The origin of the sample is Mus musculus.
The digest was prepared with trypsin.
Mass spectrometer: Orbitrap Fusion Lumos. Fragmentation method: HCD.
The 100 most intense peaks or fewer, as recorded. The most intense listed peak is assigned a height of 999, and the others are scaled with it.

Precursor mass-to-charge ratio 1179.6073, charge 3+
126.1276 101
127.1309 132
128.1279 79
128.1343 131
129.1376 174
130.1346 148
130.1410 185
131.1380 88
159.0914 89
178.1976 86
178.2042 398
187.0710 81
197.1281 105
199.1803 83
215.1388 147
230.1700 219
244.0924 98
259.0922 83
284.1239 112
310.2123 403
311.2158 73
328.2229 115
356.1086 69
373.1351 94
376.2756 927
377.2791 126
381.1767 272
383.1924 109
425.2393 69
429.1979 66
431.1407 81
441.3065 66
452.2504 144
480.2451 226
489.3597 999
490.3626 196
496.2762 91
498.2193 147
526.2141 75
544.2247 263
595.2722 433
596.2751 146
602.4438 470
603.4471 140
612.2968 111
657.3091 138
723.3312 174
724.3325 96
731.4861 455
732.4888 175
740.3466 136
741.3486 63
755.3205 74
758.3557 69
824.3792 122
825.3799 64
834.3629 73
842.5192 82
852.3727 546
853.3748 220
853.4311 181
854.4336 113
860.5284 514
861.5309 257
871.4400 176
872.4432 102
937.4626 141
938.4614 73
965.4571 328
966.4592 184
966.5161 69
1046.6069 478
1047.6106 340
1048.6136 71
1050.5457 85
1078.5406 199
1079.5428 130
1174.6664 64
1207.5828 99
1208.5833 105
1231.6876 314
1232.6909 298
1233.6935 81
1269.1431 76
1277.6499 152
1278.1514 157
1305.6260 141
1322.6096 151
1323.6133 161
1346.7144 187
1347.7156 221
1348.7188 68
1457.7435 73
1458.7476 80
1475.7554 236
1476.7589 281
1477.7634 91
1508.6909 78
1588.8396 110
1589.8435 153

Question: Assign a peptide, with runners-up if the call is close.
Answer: LTIIGEEDLPPGEVDQELIEDGQWEEILK(tmt)
Confidence in the match: 99%

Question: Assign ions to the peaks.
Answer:
reporter	126.1276
reporter	127.1309
reporter	128.1279
reporter	128.1343
reporter	129.1376
reporter	130.1346
reporter	130.1410
reporter	131.1380
Imm-W	159.0914
internal GE	187.0710
b2-H2O	197.1281
b2	215.1388
whole tag	230.1700
internal DQ	244.0924
internal EE	259.0922
internal PGE	284.1239
b3-H2O	310.2123
b3-H2O M+1	311.2158
b3	328.2229
internal DQE	373.1351
y1	376.2756
y1 M+1	377.2791
internal PPGE	381.1767
internal PGEV	383.1924
internal IGEE	429.1979
internal GEED	431.1407
b4	441.3065
internal PPGEV	480.2451
y2	489.3597
y2 M+1	490.3626
internal PGEVD	498.2193
internal PPGEVD	595.2722
internal PPGEVD M+1	596.2751
y3	602.4438
y3 M+1	603.4471
y4	731.4861
y4 M+1	732.4888
y5-H2O	842.5192
b8-H2O	853.4311
b8-H2O M+1	854.4336
y5	860.5284
y5 M+1	861.5309
b8	871.4400
b8 M+1	872.4432
b9-H2O	966.5161
y6	1046.6069
y6 M+1	1047.6106
y6 M+2	1048.6136
y7	1174.6664
y8	1231.6876
y8 M+1	1232.6909
y8 M+2	1233.6935
y9	1346.7144
y9 M+1	1347.7156
y9 M+2	1348.7188
y10-H2O	1457.7435
y10-H2O M+1	1458.7476
y10	1475.7554
y10 M+1	1476.7589
y10 M+2	1477.7634
y11	1588.8396
y11 M+1	1589.8435

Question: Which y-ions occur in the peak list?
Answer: y1, y2, y3, y4, y5, y6, y7, y8, y9, y10 and y11.

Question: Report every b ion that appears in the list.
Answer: b2, b3, b4 and b8.

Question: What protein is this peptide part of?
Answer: 3'(2'),5'-bisphosphate nucleotidase 1 (Bpnt1, Q9Z0S1), residues 69 to 97.

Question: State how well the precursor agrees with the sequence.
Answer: Theoretical m/z = 1179.6081, thus error = -0.7 ppm.